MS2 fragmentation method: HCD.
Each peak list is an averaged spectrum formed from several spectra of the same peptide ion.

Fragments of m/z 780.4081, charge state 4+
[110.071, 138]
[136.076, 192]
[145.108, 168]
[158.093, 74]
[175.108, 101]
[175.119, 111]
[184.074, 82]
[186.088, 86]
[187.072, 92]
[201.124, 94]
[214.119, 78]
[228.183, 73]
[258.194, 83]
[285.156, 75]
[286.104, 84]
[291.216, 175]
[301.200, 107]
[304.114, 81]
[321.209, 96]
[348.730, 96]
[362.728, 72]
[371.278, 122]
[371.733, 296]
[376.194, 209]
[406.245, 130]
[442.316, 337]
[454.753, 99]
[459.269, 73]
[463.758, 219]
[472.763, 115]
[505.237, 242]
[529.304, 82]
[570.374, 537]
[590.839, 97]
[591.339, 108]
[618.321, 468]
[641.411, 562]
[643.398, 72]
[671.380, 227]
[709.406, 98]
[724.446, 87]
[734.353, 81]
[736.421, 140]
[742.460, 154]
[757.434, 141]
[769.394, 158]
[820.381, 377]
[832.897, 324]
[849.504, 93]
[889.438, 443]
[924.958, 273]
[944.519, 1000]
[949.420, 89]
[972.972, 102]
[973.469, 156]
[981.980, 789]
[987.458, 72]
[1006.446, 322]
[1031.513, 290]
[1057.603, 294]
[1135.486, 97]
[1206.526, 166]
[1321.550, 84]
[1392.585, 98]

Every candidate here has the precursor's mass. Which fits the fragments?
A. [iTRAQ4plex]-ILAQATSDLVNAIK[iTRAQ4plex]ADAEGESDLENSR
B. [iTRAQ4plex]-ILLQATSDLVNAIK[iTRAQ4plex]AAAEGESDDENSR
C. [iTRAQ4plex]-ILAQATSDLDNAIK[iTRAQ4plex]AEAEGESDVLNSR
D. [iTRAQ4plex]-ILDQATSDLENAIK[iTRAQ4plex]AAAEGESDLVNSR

A = [iTRAQ4plex]-ILAQATSDLVNAIK[iTRAQ4plex]ADAEGESDLENSR.

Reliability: 99%
Peaks accounted for:
175.119,y1
376.194,y3
505.237,y4
618.321,y5
820.381,y7
949.420,y8
1006.446,y9
1135.486,y10
1206.526,y11
1321.550,y12
1392.585,y13
832.897,y14²⁺
889.438,y15²⁺
924.958,y16²⁺
981.980,y17²⁺
1031.513,y18²⁺
258.194,b1
371.278,b2
442.316,b3
570.374,b4
641.411,b5
742.460,b6
944.519,b8
1057.603,b9
158.093,y1-NH3
972.972,y17-H2O²⁺
973.469,y17-NH3²⁺
724.446,b6-H2O
186.088,int NA
187.072,int AD
214.119,int VN
285.156,int VNA
286.104,int TSD-H2O
304.114,int TSD
459.269,int K[iTRAQ4plex]AD
145.108,tag ion